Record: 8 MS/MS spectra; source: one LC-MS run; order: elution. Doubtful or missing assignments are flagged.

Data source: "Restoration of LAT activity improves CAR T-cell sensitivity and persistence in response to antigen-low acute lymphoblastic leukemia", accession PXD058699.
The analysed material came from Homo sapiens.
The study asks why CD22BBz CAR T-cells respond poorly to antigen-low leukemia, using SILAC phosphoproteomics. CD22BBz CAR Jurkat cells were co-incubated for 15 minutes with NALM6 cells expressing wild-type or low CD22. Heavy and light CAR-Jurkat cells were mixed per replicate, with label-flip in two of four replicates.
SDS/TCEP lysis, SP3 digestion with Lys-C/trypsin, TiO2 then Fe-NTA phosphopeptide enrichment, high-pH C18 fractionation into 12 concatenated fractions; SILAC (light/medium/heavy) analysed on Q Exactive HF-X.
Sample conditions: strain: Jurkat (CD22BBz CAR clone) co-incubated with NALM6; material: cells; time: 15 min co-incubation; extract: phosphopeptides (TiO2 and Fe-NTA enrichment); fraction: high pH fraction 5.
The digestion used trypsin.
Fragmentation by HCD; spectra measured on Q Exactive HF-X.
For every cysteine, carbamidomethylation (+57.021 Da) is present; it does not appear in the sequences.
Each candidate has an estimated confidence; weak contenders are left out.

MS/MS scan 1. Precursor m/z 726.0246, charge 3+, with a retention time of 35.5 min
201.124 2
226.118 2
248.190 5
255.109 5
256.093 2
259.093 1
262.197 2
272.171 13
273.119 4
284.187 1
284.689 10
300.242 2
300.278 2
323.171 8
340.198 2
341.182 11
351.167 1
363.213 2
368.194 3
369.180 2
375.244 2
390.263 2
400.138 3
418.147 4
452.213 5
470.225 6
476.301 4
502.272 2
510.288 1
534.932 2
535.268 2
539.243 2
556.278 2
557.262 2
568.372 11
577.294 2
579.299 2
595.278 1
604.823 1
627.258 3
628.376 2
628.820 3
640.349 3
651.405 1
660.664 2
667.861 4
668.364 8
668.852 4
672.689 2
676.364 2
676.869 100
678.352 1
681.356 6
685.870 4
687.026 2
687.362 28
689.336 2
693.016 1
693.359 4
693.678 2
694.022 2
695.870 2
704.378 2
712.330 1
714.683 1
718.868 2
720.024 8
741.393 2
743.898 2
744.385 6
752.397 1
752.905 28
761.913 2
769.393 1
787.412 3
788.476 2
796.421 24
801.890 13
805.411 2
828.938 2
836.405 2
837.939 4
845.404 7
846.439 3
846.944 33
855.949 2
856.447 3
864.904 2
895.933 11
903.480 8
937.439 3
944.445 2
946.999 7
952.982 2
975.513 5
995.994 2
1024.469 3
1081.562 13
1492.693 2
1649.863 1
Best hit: QGSITSPQANEQSVT[Phospho]PQR[Label:13C(6)]R[Label:13C(6)]
Conf.: strong
Alternatives: QGSITSPQANEQS[Phospho]VTPQR[Label:13C(6)]R[Label:13C(6)] (very weak)
Assignments for the leading candidate:
y15-H3PO4²⁺: 846.944
y13-H3PO4²⁺: 752.905
y14-H3PO4²⁺: 796.421
y13²⁺: 801.890
y4: 568.372
y15²⁺: 895.933
y4²⁺: 284.689
precursor-H2O³⁺: 720.024
y16-H3PO4²⁺: 903.480
y17-H3PO4²⁺: 946.999
y14²⁺: 845.404
b5-NH3: 470.225
y18-H3PO4²⁺: 975.513
b3-H2O: 255.109
precursor-H3PO4³⁺: 693.359
b3: 273.119
y11-H3PO4²⁺: 640.349
b4-H2O: 368.194
b4-NH3: 369.180
b3-NH3: 256.093
y11²⁺: 689.336
y17²⁺: 995.994
y14-H2O²⁺: 836.405
b6-H2O: 556.278
y12-H3PO4²⁺: 704.378
b6-NH3: 557.262
y5-H3PO4: 651.405
y10-H3PO4²⁺: 604.823

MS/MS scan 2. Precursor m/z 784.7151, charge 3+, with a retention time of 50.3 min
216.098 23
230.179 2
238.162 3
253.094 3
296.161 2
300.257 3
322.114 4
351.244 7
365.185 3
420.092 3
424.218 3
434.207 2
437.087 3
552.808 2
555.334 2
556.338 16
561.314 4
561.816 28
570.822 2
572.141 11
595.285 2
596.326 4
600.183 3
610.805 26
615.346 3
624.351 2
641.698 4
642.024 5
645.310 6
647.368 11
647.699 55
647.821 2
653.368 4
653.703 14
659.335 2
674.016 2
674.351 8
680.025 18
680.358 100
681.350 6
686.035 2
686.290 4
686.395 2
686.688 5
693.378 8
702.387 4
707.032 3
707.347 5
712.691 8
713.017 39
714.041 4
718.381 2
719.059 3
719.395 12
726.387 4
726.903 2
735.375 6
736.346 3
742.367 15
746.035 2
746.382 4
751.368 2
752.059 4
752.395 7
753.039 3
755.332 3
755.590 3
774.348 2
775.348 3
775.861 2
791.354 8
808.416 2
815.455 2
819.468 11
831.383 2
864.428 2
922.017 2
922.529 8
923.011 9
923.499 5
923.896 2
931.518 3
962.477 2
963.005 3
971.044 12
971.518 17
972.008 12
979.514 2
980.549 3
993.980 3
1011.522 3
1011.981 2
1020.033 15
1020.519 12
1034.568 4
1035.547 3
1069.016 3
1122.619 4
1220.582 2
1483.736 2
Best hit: TNPPTQK[Label:2H(4)]PPS[Phospho]PPMS[Phospho]GR[Label:13C(6)]GTLGR[Label:13C(6)]
Conf.: moderate
Alternatives: TNPPTQK[Label:2H(4)]PPS[Phospho]PPMSGR[Label:13C(6)]GT[Phospho]LGR[Label:13C(6)] (very weak)
Assignments for the leading candidate:
b13-H3PO4²⁺: 680.358
y19³⁺: 713.017
y11-H3PO4²⁺: 561.816
y11²⁺: 610.805
b2: 216.098
y18-H3PO4²⁺: 971.518
int PPTQK[Label:2H(4)]: 556.338
y14-H3PO4²⁺: 742.367
y19-H3PO4²⁺: 1020.033
y14²⁺: 791.354
precursor-H3PO4³⁺ 13C: 752.395
y3: 351.244
y12-H3PO4²⁺: 645.310
y11-H3PO4: 1122.619
precursor-H3PO4³⁺: 752.059
b10-H3PO4: 1034.568
y19²⁺: 1069.016
int PPTQ: 424.218
y2: 238.162
y11: 1220.582
y15-H3PO4²⁺: 808.416
int PPT: 296.161
y14-H3PO4: 1483.736
y18-NH3²⁺: 1011.981

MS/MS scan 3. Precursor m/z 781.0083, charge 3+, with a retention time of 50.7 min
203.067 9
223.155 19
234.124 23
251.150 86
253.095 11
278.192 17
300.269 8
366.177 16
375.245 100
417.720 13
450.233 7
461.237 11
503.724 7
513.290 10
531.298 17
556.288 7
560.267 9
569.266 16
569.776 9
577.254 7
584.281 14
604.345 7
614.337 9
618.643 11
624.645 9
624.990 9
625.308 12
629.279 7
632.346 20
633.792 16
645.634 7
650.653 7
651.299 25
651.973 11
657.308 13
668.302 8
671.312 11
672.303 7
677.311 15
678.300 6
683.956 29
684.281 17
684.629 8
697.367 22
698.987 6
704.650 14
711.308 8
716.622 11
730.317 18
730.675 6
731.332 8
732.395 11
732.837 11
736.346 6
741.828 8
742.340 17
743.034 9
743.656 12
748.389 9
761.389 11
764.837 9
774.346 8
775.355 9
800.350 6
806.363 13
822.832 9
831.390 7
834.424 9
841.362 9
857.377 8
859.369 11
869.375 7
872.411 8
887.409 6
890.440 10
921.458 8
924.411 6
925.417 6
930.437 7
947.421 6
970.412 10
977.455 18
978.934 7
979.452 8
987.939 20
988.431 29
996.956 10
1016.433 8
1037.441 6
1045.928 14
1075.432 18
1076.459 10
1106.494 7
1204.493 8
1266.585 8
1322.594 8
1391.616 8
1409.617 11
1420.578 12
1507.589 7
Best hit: LHDFLAHSSEESEETSS[Phospho]PPR[Label:13C(6)]
Conf.: strong
Alternatives: LHDFLAHSSEESEETS[Phospho]SPPR[Label:13C(6)] (very weak)
Assignments for the leading candidate:
y3: 375.245
b2: 251.150
y17²⁺: 988.431
b6: 697.367
y6-H3PO4: 632.346
a2: 223.155
y9-H3PO4: 977.455
y6: 730.317
y9: 1075.432
y2: 278.192
y5-H3PO4: 531.298
b3: 366.177
b10²⁺: 569.266
b11²⁺: 633.792
b12²⁺: 677.311
y18²⁺: 1045.928
b7²⁺: 417.720
b14²⁺: 806.363
y12: 1420.578
b13-H2O²⁺: 732.837
y7: 859.369
y7-H3PO4: 761.389
int HD: 253.095
b8²⁺: 461.237
y13-H3PO4: 1409.617
y18-H3PO4²⁺: 996.956
y8-H2O: 970.412
y8-H3PO4: 890.440
y7-H2O: 841.362
y14²⁺: 822.832
b10-H2O²⁺: 560.267
b7: 834.424
b12-H2O²⁺: 668.302
b8: 921.458
b11: 1266.585
y12-H3PO4: 1322.594
b13²⁺: 741.828
y10: 1204.493
y5: 629.279
y13: 1507.589
y10-H3PO4: 1106.494
y18-NH3²⁺: 1037.441

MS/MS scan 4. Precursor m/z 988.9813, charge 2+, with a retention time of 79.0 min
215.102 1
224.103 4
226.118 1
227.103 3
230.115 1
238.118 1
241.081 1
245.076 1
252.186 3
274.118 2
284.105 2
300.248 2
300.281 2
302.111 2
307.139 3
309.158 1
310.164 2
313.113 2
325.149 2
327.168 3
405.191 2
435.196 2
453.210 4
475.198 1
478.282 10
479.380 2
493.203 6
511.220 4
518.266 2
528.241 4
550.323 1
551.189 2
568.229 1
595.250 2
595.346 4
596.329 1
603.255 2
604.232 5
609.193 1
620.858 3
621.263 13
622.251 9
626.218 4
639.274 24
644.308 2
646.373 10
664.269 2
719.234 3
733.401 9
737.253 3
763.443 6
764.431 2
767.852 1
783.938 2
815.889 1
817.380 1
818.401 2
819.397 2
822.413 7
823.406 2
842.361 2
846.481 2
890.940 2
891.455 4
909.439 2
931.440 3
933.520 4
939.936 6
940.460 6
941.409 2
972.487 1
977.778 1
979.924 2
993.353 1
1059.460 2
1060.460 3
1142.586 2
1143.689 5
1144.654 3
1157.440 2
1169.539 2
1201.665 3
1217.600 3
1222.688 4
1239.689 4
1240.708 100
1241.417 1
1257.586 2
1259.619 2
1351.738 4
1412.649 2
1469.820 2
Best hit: ADS[Phospho]GPTQPPLSLSPAPETK[Label:2H(4)]
Conf.: very strong
Assignments:
y12: 1240.708
b7-H3PO4: 639.274
y4: 478.282
y6: 646.373
y7: 733.401
y9: 933.520
int PPLSLS: 595.346
y13-NH3: 1351.738
b6-H3PO4: 511.220
y12-H2O: 1222.688
y12²⁺: 620.858
b7: 737.253
y2: 252.186
int PTQ: 327.168
b7-H2O: 719.234
int PE: 227.103
y8: 846.481
b4-H3PO4: 313.113
y15²⁺: 783.938
y14: 1469.820
int PTQ-H2O: 309.158
int TQ: 230.115
int QP: 226.118
b6: 609.193

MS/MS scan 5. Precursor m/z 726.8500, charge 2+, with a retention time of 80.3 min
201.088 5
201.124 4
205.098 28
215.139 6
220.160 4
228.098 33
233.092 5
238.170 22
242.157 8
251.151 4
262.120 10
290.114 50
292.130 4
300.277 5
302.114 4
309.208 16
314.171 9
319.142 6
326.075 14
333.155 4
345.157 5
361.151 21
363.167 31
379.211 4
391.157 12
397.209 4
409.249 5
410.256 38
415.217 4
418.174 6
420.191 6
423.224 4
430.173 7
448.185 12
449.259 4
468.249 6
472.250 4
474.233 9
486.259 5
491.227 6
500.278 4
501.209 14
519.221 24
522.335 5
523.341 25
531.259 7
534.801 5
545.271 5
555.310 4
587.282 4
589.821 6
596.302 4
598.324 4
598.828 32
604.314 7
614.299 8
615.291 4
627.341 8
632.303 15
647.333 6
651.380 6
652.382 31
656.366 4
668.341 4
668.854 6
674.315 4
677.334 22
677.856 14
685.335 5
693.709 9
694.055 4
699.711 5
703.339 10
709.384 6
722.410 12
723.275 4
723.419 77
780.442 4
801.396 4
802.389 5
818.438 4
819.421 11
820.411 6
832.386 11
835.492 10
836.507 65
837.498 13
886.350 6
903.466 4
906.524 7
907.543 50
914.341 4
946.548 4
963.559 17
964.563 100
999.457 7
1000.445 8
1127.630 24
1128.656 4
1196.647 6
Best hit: TGS[Phospho]YGALAEITASK[Label:2H(4)]
Conf.: very strong
Assignments:
y10: 964.563
y7: 723.419
y8: 836.507
y9: 907.543
y4: 410.256
b3-H3PO4: 228.098
y12-H3PO4²⁺: 598.828
y6: 652.382
y5: 523.341
b6-H3PO4: 519.221
y11: 1127.630
y2: 238.170
y3: 309.208
b7-H3PO4: 632.303
precursor-H3PO4²⁺: 677.856
b3: 326.075
b4-H3PO4: 391.157
b5-H3PO4: 448.185
b9-H3PO4: 832.386
b8-H3PO4: 703.339
int LAE: 314.171
y13-H3PO4²⁺: 627.341
y12-H3PO4: 1196.647
int IT: 215.139
int AE: 201.088
y11-H2O²⁺: 555.310
y10-H2O: 946.548
int YGA: 292.130
int AEIT: 415.217
y2-H2O: 220.160

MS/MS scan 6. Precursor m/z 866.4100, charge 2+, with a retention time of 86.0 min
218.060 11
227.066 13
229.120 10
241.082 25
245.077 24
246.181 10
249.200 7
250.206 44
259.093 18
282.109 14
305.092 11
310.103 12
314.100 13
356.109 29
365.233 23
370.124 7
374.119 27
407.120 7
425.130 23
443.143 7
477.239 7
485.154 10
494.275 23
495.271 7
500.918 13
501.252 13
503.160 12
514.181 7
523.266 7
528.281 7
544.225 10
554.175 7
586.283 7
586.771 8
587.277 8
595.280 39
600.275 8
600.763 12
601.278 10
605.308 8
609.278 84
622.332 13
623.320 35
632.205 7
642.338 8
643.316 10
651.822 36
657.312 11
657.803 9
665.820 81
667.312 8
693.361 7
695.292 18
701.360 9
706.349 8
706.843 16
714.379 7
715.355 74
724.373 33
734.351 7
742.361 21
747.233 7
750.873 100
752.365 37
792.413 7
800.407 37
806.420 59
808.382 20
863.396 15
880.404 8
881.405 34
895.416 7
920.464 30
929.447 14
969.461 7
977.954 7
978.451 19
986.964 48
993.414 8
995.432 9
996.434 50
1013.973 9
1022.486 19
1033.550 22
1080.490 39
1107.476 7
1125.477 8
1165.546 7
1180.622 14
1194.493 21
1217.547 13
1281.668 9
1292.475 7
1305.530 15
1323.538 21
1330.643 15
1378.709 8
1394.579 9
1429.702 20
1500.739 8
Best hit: SVS[Phospho]PTFLNPSDENLK[Label:2H(4)]
Conf.: moderate
Alternatives: S[Phospho]VSPTFLNPSDENLK[Label:2H(4)] (very weak)
Assignments for the leading candidate:
y7: 806.420
y13-H3PO4²⁺: 724.373
y8: 920.464
y9: 1033.550
y10: 1180.622
y5: 622.332
y11: 1281.668
y5-NH3: 605.308
y12: 1378.709
b7-H3PO4: 714.379

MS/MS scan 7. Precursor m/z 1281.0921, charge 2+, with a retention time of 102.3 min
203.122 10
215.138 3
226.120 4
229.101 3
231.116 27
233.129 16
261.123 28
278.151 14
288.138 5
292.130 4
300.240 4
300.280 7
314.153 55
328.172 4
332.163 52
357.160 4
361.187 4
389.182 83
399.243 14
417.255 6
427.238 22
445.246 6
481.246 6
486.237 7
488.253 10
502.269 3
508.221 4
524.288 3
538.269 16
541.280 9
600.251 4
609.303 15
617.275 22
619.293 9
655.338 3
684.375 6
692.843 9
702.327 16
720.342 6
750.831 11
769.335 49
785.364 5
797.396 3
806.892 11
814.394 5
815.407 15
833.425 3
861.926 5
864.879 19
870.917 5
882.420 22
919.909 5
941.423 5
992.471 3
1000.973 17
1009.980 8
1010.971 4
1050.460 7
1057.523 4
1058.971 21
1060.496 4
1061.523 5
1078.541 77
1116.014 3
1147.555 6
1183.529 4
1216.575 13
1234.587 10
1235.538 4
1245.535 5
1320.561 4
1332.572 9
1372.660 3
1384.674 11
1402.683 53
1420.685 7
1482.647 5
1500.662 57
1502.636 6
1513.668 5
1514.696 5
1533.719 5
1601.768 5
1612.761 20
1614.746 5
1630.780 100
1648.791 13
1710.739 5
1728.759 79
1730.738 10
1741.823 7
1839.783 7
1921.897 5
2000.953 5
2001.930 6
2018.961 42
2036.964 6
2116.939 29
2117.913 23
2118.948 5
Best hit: VMTIPYQPMPASS[Phospho]PVICAGGQDR[Label:13C(6)]
Conf.: very strong
Assignments:
y16-H3PO4: 1630.780
int PYQ: 389.182
y16: 1728.759
y10: 1078.541
y14: 1500.662
b3-H2O: 314.153
y14-H3PO4: 1402.683
b3: 332.163
y7: 769.335
y19-H3PO4: 2018.961
y19: 2116.939
int PY: 261.123
b2: 231.116
b4-H2O: 427.238
int PYQPM: 617.275
y8: 882.420
y19²⁺: 1058.971
y16²⁺: 864.879
int PY-CO: 233.129
y5: 538.269
y6: 609.303
b7-H2O: 815.407
y2-H2O: 278.151
y14²⁺: 750.831
y12-H3PO4: 1234.587
a2: 203.122
y12: 1332.572
int PVICA: 541.280
y19-H3PO4²⁺: 1009.980
y19-NH3²⁺: 1050.460
y17-NH3: 1839.783
int PYQP: 486.237
a4: 417.255
y11-H3PO4: 1147.555
b4: 445.246
y4: 481.246
y14-H2O: 1482.647
b9: 1061.523
y16-H2O: 1710.739
y11: 1245.535
y15-H3PO4: 1533.719
y17-H2O²⁺: 919.909
y18-H3PO4: 1921.897
int YQ: 292.130
int QP: 226.120
int QPM: 357.160
int IPYQ: 502.269
int PM: 229.101
b5-H2O: 524.288
int TI: 215.138
b7: 833.425

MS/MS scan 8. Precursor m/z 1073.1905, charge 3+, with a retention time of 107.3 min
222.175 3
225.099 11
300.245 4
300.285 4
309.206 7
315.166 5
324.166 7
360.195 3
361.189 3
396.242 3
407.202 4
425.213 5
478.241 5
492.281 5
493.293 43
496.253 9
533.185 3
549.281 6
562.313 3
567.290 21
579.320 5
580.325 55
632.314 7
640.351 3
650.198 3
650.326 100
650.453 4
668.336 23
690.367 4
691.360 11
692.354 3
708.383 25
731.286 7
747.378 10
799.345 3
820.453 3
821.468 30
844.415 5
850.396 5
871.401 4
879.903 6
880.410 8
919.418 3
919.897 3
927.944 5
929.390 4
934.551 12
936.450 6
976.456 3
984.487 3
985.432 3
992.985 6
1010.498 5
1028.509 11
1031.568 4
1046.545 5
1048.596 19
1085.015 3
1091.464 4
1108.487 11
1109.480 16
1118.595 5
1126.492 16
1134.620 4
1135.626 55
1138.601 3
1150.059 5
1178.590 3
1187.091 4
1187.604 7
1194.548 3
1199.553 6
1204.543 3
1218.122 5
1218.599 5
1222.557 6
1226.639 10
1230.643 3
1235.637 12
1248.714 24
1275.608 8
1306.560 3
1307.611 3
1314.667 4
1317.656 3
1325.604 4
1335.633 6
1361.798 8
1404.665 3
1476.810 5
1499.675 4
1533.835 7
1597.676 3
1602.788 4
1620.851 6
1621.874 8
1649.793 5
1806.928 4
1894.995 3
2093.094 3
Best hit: HSVTAATPPPS[Phospho]PTSGESGDLLSNLLQSPSSAK[Label:2H(4)]
Conf.: strong
Alternatives: HSVTAAT[Phospho]PPPSPTSGESGDLLSNLLQSPSSAK[Label:2H(4)] (very weak)
Assignments for the leading candidate:
b7-H2O: 650.326
y11: 1135.626
y6: 580.325
y5: 493.293
y8: 821.468
y7: 708.383
y12: 1248.714
b7: 668.336
b6: 567.290
y10: 1048.596
b11: 1126.492
y9: 934.551
b11-H3PO4: 1028.509
b11-H2O: 1108.487
b2: 225.099
y7-NH3: 691.360
b8-H2O: 747.378
b5: 496.253
b19-H3PO4²⁺ 13C: 880.410
y13: 1361.798
y25²⁺: 1275.608
b3: 324.166
y15: 1533.835
y3: 309.206
b6-H2O: 549.281
b21-H3PO4²⁺: 992.985
b20-H3PO4²⁺: 936.450
b19-H3PO4²⁺: 879.903
y11-NH3: 1118.595
b4: 425.213
b5-H2O: 478.241
b24-H3PO4²⁺: 1150.059
y14: 1476.810
int LSN: 315.166
y21²⁺: 1046.545
y18: 1806.928
y7-H2O: 690.367
b4-H2O: 407.202
y10-NH3: 1031.568
y6-H2O: 562.313
b16²⁺: 799.345
y4: 396.242
y2: 222.175
b20²⁺: 985.432
b16: 1597.676